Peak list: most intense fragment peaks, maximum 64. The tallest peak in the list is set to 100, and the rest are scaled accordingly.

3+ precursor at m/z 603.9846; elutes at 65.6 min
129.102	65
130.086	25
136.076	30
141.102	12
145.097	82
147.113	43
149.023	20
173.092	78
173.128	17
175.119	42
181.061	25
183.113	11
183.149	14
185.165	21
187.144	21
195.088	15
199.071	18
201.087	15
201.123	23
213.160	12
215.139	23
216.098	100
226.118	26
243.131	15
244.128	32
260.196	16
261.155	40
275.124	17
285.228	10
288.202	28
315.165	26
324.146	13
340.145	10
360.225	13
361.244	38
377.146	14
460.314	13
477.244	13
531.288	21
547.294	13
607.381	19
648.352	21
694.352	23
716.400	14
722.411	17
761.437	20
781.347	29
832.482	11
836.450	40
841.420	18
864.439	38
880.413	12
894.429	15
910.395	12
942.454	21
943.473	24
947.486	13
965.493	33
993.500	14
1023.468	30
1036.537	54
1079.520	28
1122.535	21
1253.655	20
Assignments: 129.10 y1-H2O; 130.09 y1-NH3; 147.11 y1; 199.07 b2-NH3; 216.10 b2; 244.13 y2-NH3; 261.16 y2; 315.17 b3; 360.23 y3; 1253.66 y11
First choice: SQVLESEGHQIEIVNK [high]
Molecular formula: C77H128N22O28
Monoisotopic mass: 1808.9268 Da
Share of listed intensity explained: 24%
Backbone bonds with an ion: 6 of 15
Order not shown by the fragments: S1-Q2, L4-E5, S6-I13

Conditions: Species sampled: Schistosoma mansoni. The sample: material: male head; time: adult, 45 days after mouse infection; sex: male. Digestion: trypsin.